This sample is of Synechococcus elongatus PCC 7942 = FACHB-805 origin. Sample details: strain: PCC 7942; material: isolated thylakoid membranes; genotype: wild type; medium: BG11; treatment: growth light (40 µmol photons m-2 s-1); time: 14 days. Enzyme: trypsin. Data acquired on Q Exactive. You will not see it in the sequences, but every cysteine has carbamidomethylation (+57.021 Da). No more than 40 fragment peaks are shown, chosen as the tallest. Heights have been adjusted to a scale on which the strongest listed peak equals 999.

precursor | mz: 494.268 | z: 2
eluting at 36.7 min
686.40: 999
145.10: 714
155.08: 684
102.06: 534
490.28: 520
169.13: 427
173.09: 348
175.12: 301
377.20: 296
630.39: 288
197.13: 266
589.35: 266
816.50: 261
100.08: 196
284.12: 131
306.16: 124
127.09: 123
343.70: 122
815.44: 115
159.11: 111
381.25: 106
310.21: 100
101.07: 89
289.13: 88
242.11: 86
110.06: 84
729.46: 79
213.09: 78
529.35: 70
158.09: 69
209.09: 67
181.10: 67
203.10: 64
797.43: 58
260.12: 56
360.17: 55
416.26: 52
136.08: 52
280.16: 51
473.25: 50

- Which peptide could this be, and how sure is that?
  ATEPVLAMR (confidence 0.99)

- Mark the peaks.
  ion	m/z
y6	686.40
a2	145.10
b2-H2O	155.08
imm. E	102.06
y4	490.28
internal PV-CO	169.13
b2	173.09
y1	175.12
y3	377.20
internal PV	197.13
y5	589.35
b3-H2O	284.12
y2	306.16
y6^2+	343.70
y7	815.44
internal PVLA	381.25
internal PVL	310.21
y2-NH3	289.13
y1-NH3	158.09
y7-H2O	797.43
y3-NH3	360.17
y4-NH3	473.25

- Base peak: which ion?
  Peak m/z 686.40 -> y6: the last 6 residues (PVLAMR), charge 1+.

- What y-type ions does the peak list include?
  y1, y2, y3, y4, y5, y6 and y7.

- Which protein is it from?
  Photosystem II CP43 reaction center protein (psbC, P11004), residues 450 to 458; it is shared, with other genes numbering 1.